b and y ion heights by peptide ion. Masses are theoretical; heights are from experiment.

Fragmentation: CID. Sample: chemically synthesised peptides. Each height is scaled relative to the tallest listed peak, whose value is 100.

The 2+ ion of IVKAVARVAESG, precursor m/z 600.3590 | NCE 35
- 213.160 (3) b2;
- 292.114 (1) y3;
- 341.255 (4) b3;
- 345.182 (3) y7 2+;
- 363.151 (1) y4;
- 412.292 (13) b4;
- 419.287 (1) b8 2+;
- 430.235 (2) y9 2+;
- 454.806 (4) b9 2+;
- 462.219 (2) y5;
- 494.283 (100) y10 2+;
- 511.360 (9) b5;
- 519.327 (25) b10 2+;
- 543.817 (8) y11 2+;
- 562.843 (23) b11 2+;
- 582.397 (18) b6;
- 618.321 (7) y6;
- 689.358 (27) y7;
- 738.498 (4) b7;
- 788.426 (34) y8;
- 837.567 (5) b8;
- 859.463 (48) y9;
- 908.604 (10) b9;
- 987.558 (14) y10;
- 1037.647 (3) b10;
- 1086.627 (1) y11

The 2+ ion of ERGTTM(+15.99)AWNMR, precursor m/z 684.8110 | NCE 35
- 273.138 (1) b5 2+;
- 286.151 (4) b2;
- 306.159 (2) y2;
- 339.163 (2) y5 2+;
- 343.172 (2) b3;
- 382.174 (4) b7 2+;
- 420.202 (5) y3;
- 444.220 (3) b4;
- 463.205 (3) y7 2+;
- 475.213 (3) b8 2+;
- 513.728 (9) y8 2+;
- 532.235 (5) b9 2+;
- 542.239 (4) y9 2+;
- 545.268 (2) b5;
- 597.755 (7) b10 2+;
- 606.282 (9) y4;
- 620.290 (100) y10 2+;
- 677.319 (16) y5;
- 692.303 (2) b6;
- 763.340 (5) b7;
- 824.354 (7) y6;
- 925.402 (6) y7;
- 949.420 (3) b8;
- 1026.450 (3) y8;
- 1063.463 (5) b9;
- 1083.471 (10) y9;
- 1194.503 (8) b10;
- 1239.572 (2) y10

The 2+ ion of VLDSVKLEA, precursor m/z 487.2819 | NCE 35
- 213.160 (33) b2;
- 219.098 (1) y2;
- 280.176 (1) y5 2+;
- 321.695 (1) b6 2+;
- 328.187 (10) b3;
- 332.182 (2) y3;
- 378.237 (1) b7 2+;
- 381.206 (1) y7 2+;
- 415.219 (5) b4;
- 437.748 (2) y8 2+;
- 442.758 (35) b8 2+;
- 460.277 (14) y4;
- 514.287 (7) b5;
- 559.345 (8) y5;
- 642.382 (1) b6;
- 646.377 (15) y6;
- 755.466 (6) b7;
- 761.404 (100) y7;
- 874.488 (4) y8;
- 884.509 (14) b8

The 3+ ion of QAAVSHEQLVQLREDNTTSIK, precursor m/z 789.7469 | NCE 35
- 260.197 (2) y2;
- 271.140 (2) b3;
- 275.166 (1) y5 2+;
- 297.653 (1) b6 2+;
- 347.229 (2) y3;
- 362.175 (1) b7 2+;
- 370.208 (1) b4;
- 426.204 (1) b8 2+;
- 448.277 (3) y4;
- 454.222 (1) y8 2+;
- 457.241 (1) b5;
- 482.746 (1) b9 2+;
- 532.273 (1) y9 2+;
- 532.280 (1) b10 2+;
- 549.324 (2) y5;
- 588.815 (3) y10 2+;
- 594.299 (1) b6;
- 596.309 (1) b11 2+;
- 652.844 (10) y11 2+;
- 652.852 (10) b12 2+;
- 663.367 (16) y6;
- 702.378 (11) y12 2+;
- 723.342 (22) b7;
- 758.920 (14) y13 2+;
- 778.394 (71) y7;
- 795.423 (1) b14 2+;
- 822.949 (14) y14 2+;
- 851.401 (2) b8;
- 852.937 (3) b15 2+;
- 887.471 (35) y15 2+;
- 907.437 (3) y8;
- 909.958 (1) b16 2+;
- 956.000 (42) y16 2+;
- 960.482 (1) b17 2+;
- 964.485 (1) b9;
- 999.516 (100) y17 2+;
- 1011.006 (2) b18 2+;
- 1049.050 (27) y18 2+;
- 1054.522 (4) b19 2+;
- 1063.538 (2) y9;
- 1063.553 (2) b10;
- 1084.569 (40) y19 2+;
- 1111.064 (8) b20 2+;
- 1120.088 (2) y20 2+;
- 1176.622 (1) y10;
- 1191.612 (1) b11;
- 1304.680 (1) y11;
- 1304.696 (1) b12;
- 1403.749 (1) y12;
- 1516.833 (1) y13;
- 1644.891 (1) y14

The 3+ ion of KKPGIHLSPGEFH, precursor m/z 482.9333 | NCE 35
- 129.102 (1) b2 2+;
- 152.076 (1) y2 2+;
- 156.077 (10) y1;
- 206.139 (1) b4 2+;
- 245.108 (1) y4 2+;
- 257.197 (6) b2;
- 262.681 (1) b5 2+;
- 293.635 (10) y5 2+;
- 303.145 (21) y2;
- 331.211 (12) b6 2+;
- 337.151 (2) y6 2+;
- 354.250 (1) b3;
- 387.753 (23) b7 2+;
- 411.271 (1) b4;
- 431.269 (27) b8 2+;
- 432.188 (13) y3;
- 462.222 (11) y8 2+;
- 489.209 (4) y4;
- 508.306 (2) b10 2+;
- 518.764 (11) y9 2+;
- 524.355 (3) b5;
- 547.275 (3) y10 2+;
- 572.827 (26) b11 2+;
- 586.262 (49) y5;
- 595.801 (100) y11 2+;
- 646.362 (24) b12 2+;
- 659.849 (37) y12 2+;
- 661.414 (5) b6;
- 673.294 (31) y6;
- 774.498 (1) b7;
- 786.378 (12) y7;
- 861.531 (2) b8;
- 923.437 (2) y8;
- 958.583 (1) b9;
- 1015.605 (1) b10;
- 1036.521 (3) y9;
- 1093.542 (1) y10;
- 1144.647 (1) b11;
- 1190.595 (1) y11

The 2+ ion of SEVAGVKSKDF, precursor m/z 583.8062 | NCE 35
- 166.086 (1) y1;
- 217.082 (40) b2;
- 281.113 (14) y2;
- 316.150 (27) b3;
- 336.190 (1) b7 2+;
- 362.205 (1) y6 2+;
- 387.187 (9) b4;
- 390.716 (3) y7 2+;
- 409.208 (4) y3;
- 426.235 (25) y8 2+;
- 443.753 (6) b9 2+;
- 444.209 (7) b5;
- 475.769 (93) y9 2+;
- 496.240 (18) y4;
- 501.267 (100) b10 2+;
- 540.290 (7) y10 2+;
- 543.277 (12) b6;
- 624.335 (34) y5;
- 671.372 (3) b7;
- 723.404 (9) y6;
- 758.404 (5) b8;
- 780.425 (60) y7;
- 851.462 (55) y8;
- 886.499 (28) b9;
- 950.531 (17) y9;
- 1001.526 (5) b10;
- 1079.573 (1) y10

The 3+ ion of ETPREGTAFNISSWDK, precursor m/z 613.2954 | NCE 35
- 231.098 (2) b2;
- 262.140 (10) y2;
- 268.129 (1) y4 2+;
- 307.151 (1) b5 2+;
- 328.150 (1) b3;
- 368.187 (10) y6 2+;
- 386.185 (2) b7 2+;
- 421.704 (4) b8 2+;
- 425.209 (12) y7 2+;
- 448.219 (8) y3;
- 484.251 (5) b4;
- 495.238 (10) b9 2+;
- 498.743 (27) y8 2+;
- 534.261 (22) y9 2+;
- 535.251 (30) y4;
- 552.259 (20) b10 2+;
- 584.785 (95) y10 2+;
- 608.801 (1) b11 2+;
- 622.283 (100) y5;
- 652.318 (11) b12 2+;
- 670.315 (2) b6;
- 677.817 (5) y12 2+;
- 695.833 (2) b13 2+;
- 735.367 (33) y6;
- 755.868 (2) y13 2+;
- 771.363 (7) b7;
- 788.873 (7) b14 2+;
- 804.394 (62) y14 2+;
- 842.400 (7) b8;
- 846.387 (9) b15 2+;
- 849.410 (37) y7;
- 854.918 (5) y15 2+;
- 989.469 (1) b9;
- 996.479 (14) y8;
- 1067.516 (5) y9;
- 1103.512 (2) b10;
- 1168.563 (1) y10;
- 1354.627 (1) y12

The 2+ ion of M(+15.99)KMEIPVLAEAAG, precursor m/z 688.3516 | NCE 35
- 218.114 (1) y3;
- 276.138 (1) b2;
- 347.156 (2) y4;
- 407.178 (1) b3;
- 418.193 (5) y5;
- 423.217 (1) b7 2+;
- 479.759 (3) b8 2+;
- 515.277 (9) b9 2+;
- 531.277 (6) y6;
- 536.221 (5) b4;
- 579.799 (37) b10 2+;
- 615.317 (100) b11 2+;
- 630.346 (4) y7;
- 649.305 (61) b5;
- 650.836 (86) b12 2+;
- 727.398 (48) y8;
- 746.358 (1) b6;
- 840.483 (4) y9;
- 845.426 (13) b7;
- 958.510 (18) b8;
- 969.525 (1) y10;
- 1029.547 (13) b9;
- 1100.566 (2) y11;
- 1158.590 (7) b10;
- 1229.627 (1) b11;
- 1300.664 (1) b12

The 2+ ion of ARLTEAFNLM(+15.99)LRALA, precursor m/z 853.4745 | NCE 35
- 274.176 (1) y3;
- 341.230 (2) b3;
- 395.216 (1) b7 2+;
- 402.244 (4) y7 2+;
- 430.277 (6) y4;
- 442.277 (6) b4;
- 452.238 (8) b8 2+;
- 459.266 (1) y8 2+;
- 532.800 (1) y9 2+;
- 543.361 (17) y5;
- 568.318 (5) y10 2+;
- 571.320 (40) b5;
- 582.298 (7) b10 2+;
- 642.357 (10) b6;
- 683.363 (12) y12 2+;
- 690.397 (13) y6;
- 716.890 (26) b12 2+;
- 752.409 (41) b13 2+;
- 789.425 (24) b7;
- 803.481 (32) y7;
- 808.951 (100) b14 2+;
- 817.956 (62) y14 2+;
- 903.468 (8) b8;
- 917.524 (9) y8;
- 1016.552 (22) b9;
- 1064.592 (9) y9;
- 1135.629 (38) y10;
- 1163.588 (9) b10;
- 1264.672 (5) y11;
- 1276.672 (4) b11;
- 1365.719 (5) y12;
- 1478.804 (10) y13